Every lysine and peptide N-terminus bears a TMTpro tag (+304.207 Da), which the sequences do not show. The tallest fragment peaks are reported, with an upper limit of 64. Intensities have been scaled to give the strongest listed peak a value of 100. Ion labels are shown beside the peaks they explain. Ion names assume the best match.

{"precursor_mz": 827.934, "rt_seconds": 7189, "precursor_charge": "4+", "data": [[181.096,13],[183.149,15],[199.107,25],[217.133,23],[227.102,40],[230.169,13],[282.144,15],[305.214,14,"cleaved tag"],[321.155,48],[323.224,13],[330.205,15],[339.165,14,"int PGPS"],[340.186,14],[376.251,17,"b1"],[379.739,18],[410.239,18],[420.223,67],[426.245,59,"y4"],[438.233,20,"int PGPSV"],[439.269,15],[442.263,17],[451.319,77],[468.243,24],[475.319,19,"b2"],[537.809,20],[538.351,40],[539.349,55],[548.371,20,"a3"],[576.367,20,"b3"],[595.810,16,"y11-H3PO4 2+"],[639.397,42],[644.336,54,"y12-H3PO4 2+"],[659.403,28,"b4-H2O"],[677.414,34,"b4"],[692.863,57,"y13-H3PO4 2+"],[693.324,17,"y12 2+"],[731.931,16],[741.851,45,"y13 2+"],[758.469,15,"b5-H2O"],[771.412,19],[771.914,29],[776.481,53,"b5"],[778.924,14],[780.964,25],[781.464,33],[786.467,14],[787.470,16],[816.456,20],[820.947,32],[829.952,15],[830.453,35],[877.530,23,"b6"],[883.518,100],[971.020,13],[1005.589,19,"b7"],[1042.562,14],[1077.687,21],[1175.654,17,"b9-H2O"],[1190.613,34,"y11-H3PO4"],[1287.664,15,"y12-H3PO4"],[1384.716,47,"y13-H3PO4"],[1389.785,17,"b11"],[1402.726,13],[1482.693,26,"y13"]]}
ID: AVTTVTQSTPVPGPSVPPPEELQVS[Phospho]PGPR 85% / other 15%
PTMs: phosphorylation on S25; Calculated mass: 3307.7026 Da; Residues the ladder does not order: S8-V11, P12-V16, P18-S25, P26-R29

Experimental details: Proteins were cut into peptides with trypsin. Fragmentation = HCD.